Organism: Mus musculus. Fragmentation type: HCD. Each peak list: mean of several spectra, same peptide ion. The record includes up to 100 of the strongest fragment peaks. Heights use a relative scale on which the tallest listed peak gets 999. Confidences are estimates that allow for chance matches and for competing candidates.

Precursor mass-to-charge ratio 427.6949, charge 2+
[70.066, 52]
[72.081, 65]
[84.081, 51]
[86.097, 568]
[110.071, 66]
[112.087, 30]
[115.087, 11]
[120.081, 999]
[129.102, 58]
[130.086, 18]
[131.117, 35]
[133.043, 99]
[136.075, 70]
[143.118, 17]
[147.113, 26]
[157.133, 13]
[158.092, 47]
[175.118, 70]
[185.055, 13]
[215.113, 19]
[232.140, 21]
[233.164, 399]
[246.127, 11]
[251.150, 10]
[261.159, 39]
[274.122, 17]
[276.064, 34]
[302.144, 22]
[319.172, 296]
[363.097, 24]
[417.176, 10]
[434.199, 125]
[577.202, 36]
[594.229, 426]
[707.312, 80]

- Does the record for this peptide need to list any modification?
  Yes. The peptide carries the following: carbamidomethylation on C3.

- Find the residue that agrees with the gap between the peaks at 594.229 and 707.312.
  A residue mass of 113.084, that of leucine or isoleucine (L/I), matches the observed gap of 113.083.

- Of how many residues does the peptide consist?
  Peptide length = 7 residues.

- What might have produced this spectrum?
  FLC[+57.0215]DSGR (prob. 99%)

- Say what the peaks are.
  m/z 86.097: imm(L/I)
m/z 112.087: imm(R-NH3)
m/z 120.081: imm(F)
m/z 133.043: imm(C(cam))
m/z 158.092: y1-NH3
m/z 175.118: y1
m/z 215.113: y2-NH3
m/z 232.140: y2
m/z 233.164: a2
m/z 246.127: internal-LC[+57.0215]-CO
m/z 261.159: b2
m/z 274.122: internal-LC[+57.0215]
m/z 276.064: internal-C[+57.0215]D
m/z 302.144: y3-NH3
m/z 319.172: y3
m/z 363.097: internal-C[+57.0215]DS
m/z 417.176: y4-NH3
m/z 434.199: y4
m/z 577.202: y5-NH3
m/z 594.229: y5
m/z 707.312: y6

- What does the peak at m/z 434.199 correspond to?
  At m/z 434.199 the ion is y4, which denotes the last 4 residues (DSGR), charge 1+.

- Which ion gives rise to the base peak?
  The identity of the m/z 120.081 peak is imm(F): the immonium ion of phenylalanine.

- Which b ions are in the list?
  b2.